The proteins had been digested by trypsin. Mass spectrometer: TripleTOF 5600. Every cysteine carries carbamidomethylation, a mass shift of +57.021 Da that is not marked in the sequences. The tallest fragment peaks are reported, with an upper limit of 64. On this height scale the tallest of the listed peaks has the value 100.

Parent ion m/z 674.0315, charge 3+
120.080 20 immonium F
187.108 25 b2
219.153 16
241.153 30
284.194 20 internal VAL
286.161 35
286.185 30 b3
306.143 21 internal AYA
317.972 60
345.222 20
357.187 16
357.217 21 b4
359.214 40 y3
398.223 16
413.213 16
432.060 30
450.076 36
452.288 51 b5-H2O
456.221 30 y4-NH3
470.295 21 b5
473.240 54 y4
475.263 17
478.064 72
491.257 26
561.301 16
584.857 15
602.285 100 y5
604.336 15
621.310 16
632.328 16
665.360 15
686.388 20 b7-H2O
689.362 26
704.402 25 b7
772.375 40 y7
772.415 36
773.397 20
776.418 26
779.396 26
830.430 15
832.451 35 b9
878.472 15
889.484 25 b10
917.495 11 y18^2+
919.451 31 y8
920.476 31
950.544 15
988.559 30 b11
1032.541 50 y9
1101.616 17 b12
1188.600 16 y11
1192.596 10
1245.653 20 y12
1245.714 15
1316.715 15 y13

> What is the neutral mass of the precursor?
From (m/z − 1.00728) × 3 we get 2019.073 Da.

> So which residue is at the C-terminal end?
R, arginine.

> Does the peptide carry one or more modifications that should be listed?
Nope.

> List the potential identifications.
- SVVALAYAGGVLFVAENPSR	secure, 99%

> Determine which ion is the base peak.
The peak at m/z 602.285 is assigned to y5, which represents the last 5 residues (ENPSR), charge 1+.

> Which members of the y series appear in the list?
y3, y4, y5, y7, y8, y9, y11, y12, y13 and y18.

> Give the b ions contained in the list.
b2, b3, b4, b5, b7, b9, b10, b11 and b12.